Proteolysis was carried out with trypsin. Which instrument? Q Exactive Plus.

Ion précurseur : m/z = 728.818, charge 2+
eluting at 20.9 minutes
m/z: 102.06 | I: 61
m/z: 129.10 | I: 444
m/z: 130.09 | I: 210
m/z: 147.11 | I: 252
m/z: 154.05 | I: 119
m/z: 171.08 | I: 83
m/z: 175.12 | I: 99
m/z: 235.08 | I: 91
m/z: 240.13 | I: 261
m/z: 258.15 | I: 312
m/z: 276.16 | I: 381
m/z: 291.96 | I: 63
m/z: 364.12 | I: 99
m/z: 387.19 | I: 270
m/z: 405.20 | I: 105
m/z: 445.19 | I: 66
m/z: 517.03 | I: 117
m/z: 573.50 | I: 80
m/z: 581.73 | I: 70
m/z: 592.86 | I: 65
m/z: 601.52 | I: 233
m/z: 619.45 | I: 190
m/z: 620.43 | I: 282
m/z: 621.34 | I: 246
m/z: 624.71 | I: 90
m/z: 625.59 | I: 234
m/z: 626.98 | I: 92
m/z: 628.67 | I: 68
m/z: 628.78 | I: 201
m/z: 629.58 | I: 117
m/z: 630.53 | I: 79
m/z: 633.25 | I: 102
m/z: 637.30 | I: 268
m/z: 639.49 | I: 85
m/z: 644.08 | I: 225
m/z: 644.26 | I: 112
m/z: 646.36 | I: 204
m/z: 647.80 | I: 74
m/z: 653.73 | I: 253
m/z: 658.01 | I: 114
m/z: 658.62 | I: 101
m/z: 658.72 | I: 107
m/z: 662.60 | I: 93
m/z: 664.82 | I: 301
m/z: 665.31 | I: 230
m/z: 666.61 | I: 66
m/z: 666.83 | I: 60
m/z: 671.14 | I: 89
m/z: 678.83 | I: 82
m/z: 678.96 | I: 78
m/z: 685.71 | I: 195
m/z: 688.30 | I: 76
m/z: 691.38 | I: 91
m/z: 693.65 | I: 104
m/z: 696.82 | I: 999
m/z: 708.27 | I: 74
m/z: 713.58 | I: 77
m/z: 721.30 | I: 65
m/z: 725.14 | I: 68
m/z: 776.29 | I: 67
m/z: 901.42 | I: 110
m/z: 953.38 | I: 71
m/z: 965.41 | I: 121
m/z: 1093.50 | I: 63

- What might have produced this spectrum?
    SM[+15.9949]EKENM[+15.9949]AVEEK 0.99

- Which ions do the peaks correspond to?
  102.06: Imm-E; 129.10: y1-18; 130.09: y1-17; 147.11: y1; 171.08: b2-64; 235.08: b2; 258.15: y2-18; 276.16: y2; 364.12: b3; 387.19: y3-18; 405.20: y3; 696.82: prec-64^2; 953.38: b8; 965.41: y8

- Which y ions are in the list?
  y1, y2, y3 and y8.

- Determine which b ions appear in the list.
  b2, b3 and b8.

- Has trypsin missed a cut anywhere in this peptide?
  1 found, after K4.